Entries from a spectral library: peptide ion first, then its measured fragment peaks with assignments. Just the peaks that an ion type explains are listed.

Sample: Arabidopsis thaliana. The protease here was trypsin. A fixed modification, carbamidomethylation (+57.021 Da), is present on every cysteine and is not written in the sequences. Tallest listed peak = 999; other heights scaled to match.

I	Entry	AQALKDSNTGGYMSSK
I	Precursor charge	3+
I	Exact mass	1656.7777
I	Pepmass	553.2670
m/z          intensità    assegnazione
======================================
129.102      999          y1-18
200.103      541          b2
729.322      490          y7
183.076      431          b2-17
147.113      314          y1
136.076      309          immonium Y
321.175      239          y3
452.217      172          y4
672.304      169          y6
1146.486     156          y11
271.140      142          b3
130.086      141          y1-17
234.144      132          y2
830.379      119          y8
729.844      114          y14^2
1031.445     112          y10
637.788      110          y12^2
172.108      69           a2
720.842      61           y14-18^2
Conf.: high, 99%

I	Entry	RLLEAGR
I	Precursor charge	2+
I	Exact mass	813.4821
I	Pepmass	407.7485
m/z          intensità    assegnazione
======================================
399.235      999          precursor-17^2
175.119      447          y1
86.097       422          immonium L/I
303.178      384          y3
158.092      259          y1-17
512.320      258          b4
112.087      243          immonium R-17
157.108      162          y1-18
658.389      160          y6
545.305      151          y5
215.115      147          y2-17
640.376      96           b6
583.357      88           b5
398.743      87           precursor-18^2
383.275      83           b3
253.165      59           b2-17
432.220      56           y4
84.045       55           immonium E-18
484.326      48           a4
286.150      44           y3-17
Conf.: high, 99%

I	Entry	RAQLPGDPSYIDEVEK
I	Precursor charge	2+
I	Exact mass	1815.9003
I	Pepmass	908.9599
m/z          intensità    assegnazione
======================================
738.390      999          b7
129.102      476          y1-18
1079.522     475          y9
1313.653     284          b12
469.289      259          b4
276.156      252          y2
136.075      238          immonium Y
1442.696     231          b13
147.113      230          y1
1085.537     224          b10
375.225      194          y3
258.146      191          y2-18
130.086      177          y1-17
1198.630     149          b11
1348.641     148          y12
504.270      144          y4
619.289      140          y5
1670.806     131          b15
904.464      130          b9-18
922.470      97           b9
217.082      92           int. DE-28
245.076      89           int. DE
441.296      85           a4
268.167      70           int. LPG
Conf.: high, 99%

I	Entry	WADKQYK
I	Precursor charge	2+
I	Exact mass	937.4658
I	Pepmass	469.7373
m/z          intensità    assegnazione
======================================
129.102      999          y1-18
84.081       903          immonium K-17
159.092      465          immonium W
461.230      281          precursor-17^2
147.113      227          y1
130.086      130          y1-17
681.356      110          y5
752.394      108          y6
136.076      105          immonium Y
230.128      97           a2
101.108      93           immonium K
310.174      72           y2
566.330      53           y4
372.188      51           int. DKQ
258.124      48           b2
84.045       38           immonium Q-17
612.279      35           b5-17
438.233      33           y3
Conf.: fairly high, 90%